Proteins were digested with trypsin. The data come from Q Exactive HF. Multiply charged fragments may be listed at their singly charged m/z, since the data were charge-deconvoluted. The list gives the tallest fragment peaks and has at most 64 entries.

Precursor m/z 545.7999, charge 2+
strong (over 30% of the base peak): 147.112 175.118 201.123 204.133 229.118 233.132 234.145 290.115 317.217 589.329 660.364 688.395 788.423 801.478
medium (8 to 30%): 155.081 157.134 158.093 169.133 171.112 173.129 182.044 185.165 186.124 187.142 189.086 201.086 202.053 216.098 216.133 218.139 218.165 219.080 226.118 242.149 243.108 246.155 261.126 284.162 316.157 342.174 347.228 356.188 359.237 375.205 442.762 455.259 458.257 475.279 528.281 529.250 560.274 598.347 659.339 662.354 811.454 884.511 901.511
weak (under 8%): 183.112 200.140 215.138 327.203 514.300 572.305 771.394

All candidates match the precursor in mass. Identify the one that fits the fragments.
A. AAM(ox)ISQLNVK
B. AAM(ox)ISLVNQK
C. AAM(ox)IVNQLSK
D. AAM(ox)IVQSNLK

C, AAM(ox)IVNQLSK. b and y ions matched to peaks: 4 for A, 4 for B, 7 for C and 5 for D.

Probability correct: 99%
Annotation:
- 147.11: y1
- 216.13: y2-H2O
- 226.12: b3-CH4SO
- 234.15: y2
- 290.12: b3
- 327.20: internal IVN
- 342.17: internal VNQ
- 347.23: y3
- 455.26: internal IVNQ
- 458.26: y4-NH3
- 572.31: y5-NH3
- 589.33: y5
- 688.40: y6
- 801.48: y7
- 884.51: y8-CH4SO